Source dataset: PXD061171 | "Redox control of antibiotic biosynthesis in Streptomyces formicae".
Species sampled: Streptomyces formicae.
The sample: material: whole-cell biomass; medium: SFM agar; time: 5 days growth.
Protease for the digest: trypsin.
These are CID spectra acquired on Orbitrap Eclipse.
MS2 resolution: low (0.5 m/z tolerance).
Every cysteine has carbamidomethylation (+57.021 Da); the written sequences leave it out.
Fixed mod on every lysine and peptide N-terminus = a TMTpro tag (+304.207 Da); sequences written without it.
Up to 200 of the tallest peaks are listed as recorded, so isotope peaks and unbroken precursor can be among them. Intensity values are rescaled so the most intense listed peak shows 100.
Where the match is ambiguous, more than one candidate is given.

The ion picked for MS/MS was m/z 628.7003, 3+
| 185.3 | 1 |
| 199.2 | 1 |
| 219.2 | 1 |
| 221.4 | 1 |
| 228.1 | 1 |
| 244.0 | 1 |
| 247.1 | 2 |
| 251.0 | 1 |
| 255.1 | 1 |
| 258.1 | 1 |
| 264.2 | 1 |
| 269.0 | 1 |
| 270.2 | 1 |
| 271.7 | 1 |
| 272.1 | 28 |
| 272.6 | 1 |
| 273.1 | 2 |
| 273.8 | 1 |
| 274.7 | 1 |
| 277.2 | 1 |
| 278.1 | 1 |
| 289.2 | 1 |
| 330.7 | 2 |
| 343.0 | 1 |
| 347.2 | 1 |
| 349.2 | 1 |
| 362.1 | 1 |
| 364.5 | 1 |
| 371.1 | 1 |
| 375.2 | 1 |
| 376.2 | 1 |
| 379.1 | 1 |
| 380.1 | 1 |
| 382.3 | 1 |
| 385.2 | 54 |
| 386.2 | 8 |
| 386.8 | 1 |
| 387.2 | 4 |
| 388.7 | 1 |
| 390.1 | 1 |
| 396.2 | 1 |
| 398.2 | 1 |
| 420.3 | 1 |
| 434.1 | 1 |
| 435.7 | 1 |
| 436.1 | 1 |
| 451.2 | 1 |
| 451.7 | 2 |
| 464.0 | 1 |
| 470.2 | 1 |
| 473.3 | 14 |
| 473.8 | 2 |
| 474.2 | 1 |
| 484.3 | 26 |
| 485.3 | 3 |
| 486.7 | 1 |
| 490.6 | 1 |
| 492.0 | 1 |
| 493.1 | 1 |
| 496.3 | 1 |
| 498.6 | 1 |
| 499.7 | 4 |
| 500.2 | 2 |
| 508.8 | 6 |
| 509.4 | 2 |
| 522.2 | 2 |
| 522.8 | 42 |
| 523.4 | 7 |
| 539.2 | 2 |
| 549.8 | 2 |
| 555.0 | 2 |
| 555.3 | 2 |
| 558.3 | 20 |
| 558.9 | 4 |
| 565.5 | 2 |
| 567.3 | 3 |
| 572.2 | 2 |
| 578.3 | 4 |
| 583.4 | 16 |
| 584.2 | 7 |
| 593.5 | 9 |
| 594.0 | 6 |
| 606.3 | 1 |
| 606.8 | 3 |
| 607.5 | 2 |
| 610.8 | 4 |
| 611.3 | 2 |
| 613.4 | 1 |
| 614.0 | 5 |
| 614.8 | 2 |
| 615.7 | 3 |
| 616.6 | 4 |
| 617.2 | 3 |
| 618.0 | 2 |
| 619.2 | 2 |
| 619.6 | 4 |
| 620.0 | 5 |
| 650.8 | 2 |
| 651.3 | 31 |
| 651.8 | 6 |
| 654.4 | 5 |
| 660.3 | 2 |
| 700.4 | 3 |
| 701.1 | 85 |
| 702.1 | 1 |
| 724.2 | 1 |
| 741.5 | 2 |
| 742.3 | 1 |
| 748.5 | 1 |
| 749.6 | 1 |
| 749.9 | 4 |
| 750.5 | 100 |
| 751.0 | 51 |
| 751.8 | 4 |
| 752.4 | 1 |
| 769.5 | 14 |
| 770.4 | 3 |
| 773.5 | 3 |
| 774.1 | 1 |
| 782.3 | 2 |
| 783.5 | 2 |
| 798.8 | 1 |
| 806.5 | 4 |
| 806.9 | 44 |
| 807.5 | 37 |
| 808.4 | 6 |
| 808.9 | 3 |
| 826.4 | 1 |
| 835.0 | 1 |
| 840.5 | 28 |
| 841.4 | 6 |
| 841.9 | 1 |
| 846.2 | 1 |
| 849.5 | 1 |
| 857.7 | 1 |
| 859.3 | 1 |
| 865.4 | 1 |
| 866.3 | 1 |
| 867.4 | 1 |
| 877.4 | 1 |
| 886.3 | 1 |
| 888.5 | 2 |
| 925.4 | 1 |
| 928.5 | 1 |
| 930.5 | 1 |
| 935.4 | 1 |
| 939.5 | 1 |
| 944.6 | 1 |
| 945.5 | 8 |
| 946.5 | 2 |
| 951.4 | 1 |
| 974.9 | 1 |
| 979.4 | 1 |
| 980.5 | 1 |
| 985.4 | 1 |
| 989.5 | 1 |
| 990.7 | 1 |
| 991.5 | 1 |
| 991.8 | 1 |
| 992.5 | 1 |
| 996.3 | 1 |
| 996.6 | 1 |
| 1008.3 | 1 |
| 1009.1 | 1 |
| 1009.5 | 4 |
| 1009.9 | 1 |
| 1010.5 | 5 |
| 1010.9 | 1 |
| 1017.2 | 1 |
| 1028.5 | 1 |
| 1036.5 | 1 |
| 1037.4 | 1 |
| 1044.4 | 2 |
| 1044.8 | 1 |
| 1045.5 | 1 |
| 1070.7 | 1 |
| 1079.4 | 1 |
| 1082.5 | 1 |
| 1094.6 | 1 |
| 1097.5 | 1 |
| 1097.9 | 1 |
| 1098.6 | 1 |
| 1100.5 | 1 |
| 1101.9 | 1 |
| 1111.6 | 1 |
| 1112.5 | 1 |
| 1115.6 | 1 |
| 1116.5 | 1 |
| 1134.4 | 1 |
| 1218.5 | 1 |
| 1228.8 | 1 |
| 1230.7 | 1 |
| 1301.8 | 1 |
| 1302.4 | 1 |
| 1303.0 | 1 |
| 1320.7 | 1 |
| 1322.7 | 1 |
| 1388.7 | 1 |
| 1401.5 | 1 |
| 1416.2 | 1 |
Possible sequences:
#1 ALNGLDGVADAVVLPR (confidence 99%)
Molecular formula: C77[13C]7H143N21[15N]2O25
Theoretical neutral mass: 1883.0801 Da
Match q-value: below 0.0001
Protein match: Carrier domain-containing protein (KY5_2298c, A0A291Q723)
Precursor neutral mass: 1883.079 Da
What each peak is: y2 (272.1); y3 (385.2); y4 (484.3); y5 (583.4); y6 (654.4); y7 (769.5); y8 (840.5); b4 (660.3); b5 (773.5); b6 (888.5); b7 (945.5); b7^2 (473.3); b8^2 (522.8); b9^2 (558.3); b10^2 (615.7); b11^2 (651.3); b12^2 (701.1); b13^2 (750.5); b14^2 (806.9); y3 iso1 (386.2); y4 iso1 (485.3); y5 iso1 (584.2); y7 iso1 (770.4); y8 iso1 (841.4); b7 iso1 (946.5)